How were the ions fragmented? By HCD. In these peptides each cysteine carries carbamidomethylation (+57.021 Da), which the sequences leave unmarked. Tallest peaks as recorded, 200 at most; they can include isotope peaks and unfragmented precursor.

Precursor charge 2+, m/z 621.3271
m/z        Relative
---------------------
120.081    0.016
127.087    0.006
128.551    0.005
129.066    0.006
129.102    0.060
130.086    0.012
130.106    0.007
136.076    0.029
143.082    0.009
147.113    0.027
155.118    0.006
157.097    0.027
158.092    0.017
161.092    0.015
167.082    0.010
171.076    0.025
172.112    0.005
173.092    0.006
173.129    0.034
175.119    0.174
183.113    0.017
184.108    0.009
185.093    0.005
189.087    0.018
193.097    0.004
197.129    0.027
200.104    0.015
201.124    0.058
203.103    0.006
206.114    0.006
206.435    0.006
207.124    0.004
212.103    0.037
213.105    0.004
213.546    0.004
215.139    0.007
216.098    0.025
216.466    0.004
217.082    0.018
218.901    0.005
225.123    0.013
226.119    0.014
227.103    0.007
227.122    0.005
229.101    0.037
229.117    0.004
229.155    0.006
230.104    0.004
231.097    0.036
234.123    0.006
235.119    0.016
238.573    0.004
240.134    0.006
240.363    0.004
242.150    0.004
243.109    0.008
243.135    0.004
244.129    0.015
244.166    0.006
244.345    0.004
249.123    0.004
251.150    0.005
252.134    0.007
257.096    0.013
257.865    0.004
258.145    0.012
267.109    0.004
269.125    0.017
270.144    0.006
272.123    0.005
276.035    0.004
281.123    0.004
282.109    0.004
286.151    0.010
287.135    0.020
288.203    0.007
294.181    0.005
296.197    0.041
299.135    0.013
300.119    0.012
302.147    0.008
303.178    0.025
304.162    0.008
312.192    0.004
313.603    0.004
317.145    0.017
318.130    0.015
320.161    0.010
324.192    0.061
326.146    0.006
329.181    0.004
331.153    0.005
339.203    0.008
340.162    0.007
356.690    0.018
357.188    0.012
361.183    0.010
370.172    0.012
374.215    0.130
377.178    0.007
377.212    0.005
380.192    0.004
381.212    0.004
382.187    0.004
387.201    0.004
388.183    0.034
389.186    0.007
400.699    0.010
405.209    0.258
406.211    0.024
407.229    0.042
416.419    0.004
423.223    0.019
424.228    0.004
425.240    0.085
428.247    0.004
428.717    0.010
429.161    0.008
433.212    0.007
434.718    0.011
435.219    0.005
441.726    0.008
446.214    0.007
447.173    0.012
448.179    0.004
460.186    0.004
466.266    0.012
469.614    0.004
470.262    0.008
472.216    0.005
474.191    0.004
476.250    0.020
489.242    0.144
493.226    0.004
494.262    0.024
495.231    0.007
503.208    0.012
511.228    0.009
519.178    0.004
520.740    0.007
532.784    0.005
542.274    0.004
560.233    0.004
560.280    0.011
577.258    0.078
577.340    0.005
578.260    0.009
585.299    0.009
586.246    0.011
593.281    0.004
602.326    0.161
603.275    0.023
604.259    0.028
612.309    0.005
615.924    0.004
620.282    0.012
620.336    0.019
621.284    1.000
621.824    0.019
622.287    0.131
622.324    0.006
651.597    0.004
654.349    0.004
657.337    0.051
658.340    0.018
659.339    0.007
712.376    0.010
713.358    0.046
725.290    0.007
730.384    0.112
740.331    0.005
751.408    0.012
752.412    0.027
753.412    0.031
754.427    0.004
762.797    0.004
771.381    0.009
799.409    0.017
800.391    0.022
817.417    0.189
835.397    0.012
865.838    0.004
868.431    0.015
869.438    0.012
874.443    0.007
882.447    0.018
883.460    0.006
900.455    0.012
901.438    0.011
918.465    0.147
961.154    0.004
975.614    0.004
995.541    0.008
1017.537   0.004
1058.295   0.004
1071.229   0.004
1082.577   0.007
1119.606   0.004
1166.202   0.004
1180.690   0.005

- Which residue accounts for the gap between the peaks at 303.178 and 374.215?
  The spacing comes out at 71.037. That corresponds to alanine (A), residue mass 71.037.

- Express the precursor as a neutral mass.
  1240.640 Da, where the mass equals 2 times (m/z − 1.00728).

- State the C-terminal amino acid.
  Arginine, written R.

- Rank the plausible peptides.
  (-17.03)-QLVTSQIDAQR
Match probability: 99%

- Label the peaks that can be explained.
  158.09 [y1-NH3], 161.09 [internal-TS-CO], 171.08 [internal-TS-H2O], 173.13 [internal-VT-CO], 175.12 [y1], 183.11 [internal-VT-H2O], 189.09 [internal-TS], 197.13 [a2], 200.10 [internal-AQ], 201.12 [internal-VT], 216.10 [internal-SQ], 225.12 [b2], 229.12 [internal-ID], 242.15 [internal-QI], 286.15 [y2-NH3], 296.20 [a3], 299.14 [internal-TSQ-H2O], 303.18 [y2], 317.15 [internal-TSQ], 324.19 [b3], 329.18 [internal-SQI], 356.69 [y6-H2O²⁺], 357.19 [y6-H2O²⁺+i], 374.22 [y3], 400.70 [y7-NH3²⁺], 407.23 [b4-H2O], 425.24 [b4], 472.22 [y4-NH3], 489.24 [y4], 494.26 [b5-H2O], 585.30 [y5-NH3], 602.33 [y5], 712.38 [y6-H2O], 713.36 [y6-NH3], 730.38 [y6], 753.41 [b7], 799.41 [y7-H2O], 800.39 [y7-NH3], 817.42 [y7], 900.46 [y8-H2O], 901.44 [y8-NH3], 918.47 [y8], 1017.54 [y9]

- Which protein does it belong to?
  THO complex subunit 4 (ALYREF, Q86V81), residues 179 to 189.

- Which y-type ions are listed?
  y1, y2, y3, y4, y5, y6, y7, y8 and y9.